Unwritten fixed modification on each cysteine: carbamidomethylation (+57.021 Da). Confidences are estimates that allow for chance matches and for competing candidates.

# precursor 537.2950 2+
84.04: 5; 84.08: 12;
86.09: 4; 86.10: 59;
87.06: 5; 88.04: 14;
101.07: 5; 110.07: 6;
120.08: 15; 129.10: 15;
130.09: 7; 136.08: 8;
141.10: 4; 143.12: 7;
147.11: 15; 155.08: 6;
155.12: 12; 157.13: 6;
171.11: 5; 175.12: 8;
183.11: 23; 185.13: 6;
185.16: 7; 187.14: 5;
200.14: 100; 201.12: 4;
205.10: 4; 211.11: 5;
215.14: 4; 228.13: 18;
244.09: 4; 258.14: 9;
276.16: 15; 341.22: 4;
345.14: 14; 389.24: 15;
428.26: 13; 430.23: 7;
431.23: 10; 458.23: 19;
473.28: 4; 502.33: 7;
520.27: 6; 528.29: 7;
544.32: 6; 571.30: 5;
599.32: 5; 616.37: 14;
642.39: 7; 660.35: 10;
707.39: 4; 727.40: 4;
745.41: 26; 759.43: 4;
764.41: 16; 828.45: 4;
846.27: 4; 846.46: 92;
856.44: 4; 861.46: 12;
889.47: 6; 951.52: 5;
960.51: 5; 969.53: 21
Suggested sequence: NLTENLIEK
Probability: 0.99
Other candidates: nothing close
Modifications: none
Calculated mass: 1072.5764 Da
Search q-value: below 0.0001
Protein's organism: Toxoplasma gondii
Observed mass: 1072.575 Da
Stretches of unproven order: N1-L2
Peak assignments:
- 84.04: imm. E-H2O
- 84.08: imm. K-NH3
- 86.10: imm. L/I
- 87.06: a1
- 129.10: y1-H2O
- 130.09: y1-NH3
- 147.11: y1
- 187.14: int(LT-CO)
- 200.14: a2
- 211.11: b2-NH3
- 215.14: int(LT)
- 228.13: b2
- 244.09: int(EN)
- 258.14: y2-H2O
- 276.16: y2
- 341.22: int(NLI)
- 345.14: int(TEN)
- 389.24: y3
- 430.23: a4
- 458.23: b4
- 502.33: y4
- 528.29: precursor-H2O++
- 616.37: y5
- 727.40: y6-H2O
- 745.41: y6
- 828.45: y7-H2O
- 846.46: y7

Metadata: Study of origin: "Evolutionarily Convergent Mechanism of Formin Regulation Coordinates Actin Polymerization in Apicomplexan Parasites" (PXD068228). Sample source (organism): Toxoplasma gondii ME49. Conditions of this sample: strain: ME49; extract: in-gel tryptic digest. Peptides were generated by digestion with trypsin. Recorded on Orbitrap Eclipse.